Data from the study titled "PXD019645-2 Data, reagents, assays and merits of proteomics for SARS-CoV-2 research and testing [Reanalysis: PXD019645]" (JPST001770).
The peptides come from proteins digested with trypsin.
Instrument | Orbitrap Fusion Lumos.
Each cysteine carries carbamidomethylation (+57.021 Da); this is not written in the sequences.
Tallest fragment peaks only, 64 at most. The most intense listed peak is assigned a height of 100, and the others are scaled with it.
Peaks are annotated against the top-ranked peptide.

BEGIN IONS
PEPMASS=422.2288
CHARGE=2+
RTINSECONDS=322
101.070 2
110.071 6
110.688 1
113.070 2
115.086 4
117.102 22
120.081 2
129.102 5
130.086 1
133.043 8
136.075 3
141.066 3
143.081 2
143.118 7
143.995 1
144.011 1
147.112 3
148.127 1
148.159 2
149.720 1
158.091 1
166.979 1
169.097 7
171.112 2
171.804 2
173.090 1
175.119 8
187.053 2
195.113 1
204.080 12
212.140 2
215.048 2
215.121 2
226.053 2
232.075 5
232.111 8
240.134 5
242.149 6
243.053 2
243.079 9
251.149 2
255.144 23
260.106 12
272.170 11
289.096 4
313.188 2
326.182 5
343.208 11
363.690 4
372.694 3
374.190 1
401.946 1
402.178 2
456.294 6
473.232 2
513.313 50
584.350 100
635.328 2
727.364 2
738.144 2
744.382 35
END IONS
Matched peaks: C(cam) immonium at 133.04 | int(GL-CO) at 143.12 | y1-NH3 at 158.09 | int(AP) at 169.10 | int(GL) at 171.11 | y1 at 175.12 | int(CA-CO) at 204.08 | int(CA) at 232.08 | a2 at 232.11 | int(AGL) at 242.15 | y2-NH3 at 255.14 | b2 at 260.11 | y2 at 272.17 | int(CAG) at 289.10 | int(AGLA) at 313.19 | y3-NH3 at 326.18 | y3 at 343.21 | y7 2+ at 372.69 | int(CAGL) at 402.18 | y4 at 456.29 | y5 at 513.31 | y6 at 584.35 | y7 at 744.38
Candidates, best first:
1. VCAGLAPR (0.99)
Molecular formula: C35H62N12O10S
Error: -0.2 ppm
Share of listed intensity explained: 75%
Observed mass: 842.443 Da
Residues whose order the peaks leave open: none